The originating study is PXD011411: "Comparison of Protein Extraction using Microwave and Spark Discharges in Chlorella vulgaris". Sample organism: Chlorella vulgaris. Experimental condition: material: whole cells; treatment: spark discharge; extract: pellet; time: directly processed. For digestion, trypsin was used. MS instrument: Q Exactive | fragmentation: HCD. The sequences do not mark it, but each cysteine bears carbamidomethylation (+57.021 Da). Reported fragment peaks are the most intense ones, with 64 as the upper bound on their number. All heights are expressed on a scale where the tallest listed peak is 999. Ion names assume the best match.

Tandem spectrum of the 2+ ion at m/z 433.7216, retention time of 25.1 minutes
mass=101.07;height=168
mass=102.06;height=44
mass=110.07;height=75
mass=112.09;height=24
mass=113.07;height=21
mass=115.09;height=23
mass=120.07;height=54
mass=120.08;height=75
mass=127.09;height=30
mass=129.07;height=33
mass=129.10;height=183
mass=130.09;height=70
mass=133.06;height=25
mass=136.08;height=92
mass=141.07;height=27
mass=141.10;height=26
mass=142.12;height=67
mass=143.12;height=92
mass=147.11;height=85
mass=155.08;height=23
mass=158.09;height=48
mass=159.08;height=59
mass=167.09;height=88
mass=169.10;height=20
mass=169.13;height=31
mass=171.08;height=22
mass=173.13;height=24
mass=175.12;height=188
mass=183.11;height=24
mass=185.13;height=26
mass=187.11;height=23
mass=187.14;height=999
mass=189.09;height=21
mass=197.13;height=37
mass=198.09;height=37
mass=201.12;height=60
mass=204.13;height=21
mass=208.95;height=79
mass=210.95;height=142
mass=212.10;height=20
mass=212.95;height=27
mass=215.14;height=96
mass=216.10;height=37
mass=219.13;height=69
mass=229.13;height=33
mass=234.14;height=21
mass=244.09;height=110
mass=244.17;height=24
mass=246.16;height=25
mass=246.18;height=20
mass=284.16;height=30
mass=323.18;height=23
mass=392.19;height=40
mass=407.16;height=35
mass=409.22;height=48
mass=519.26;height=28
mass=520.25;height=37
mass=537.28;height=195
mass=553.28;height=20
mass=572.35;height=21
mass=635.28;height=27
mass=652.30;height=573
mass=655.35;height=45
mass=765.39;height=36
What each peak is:
  175.12 y1
  246.16 y2
  409.22 y3
  537.28 y4
  652.30 y5
  765.39 y6
  215.14 b2
  158.09 y1-NH3
  229.13 y2-NH3
  392.19 y3-NH3
  519.26 y4-H2O
  520.25 y4-NH3
  635.28 y5-NH3
  197.13 b2-H2O
  187.14 a2
  216.10 int. DQ-CO
  244.09 int. DQ
  407.16 int. DQY
  101.07 imm. Q
  112.09 imm. R-NH3
  136.08 imm. Y
Peptide matches:
1. TIDQYAR | confident
Mods: none | Molecular formula: C37H59N11O13 | Calculated mass: 865.4294 Da | Matched intensity: 60% | Protein: Alpha-1,4 glucan phosphorylase (D9Q98_003955, A0A9D4YXN2) | Observed mass: 865.429 Da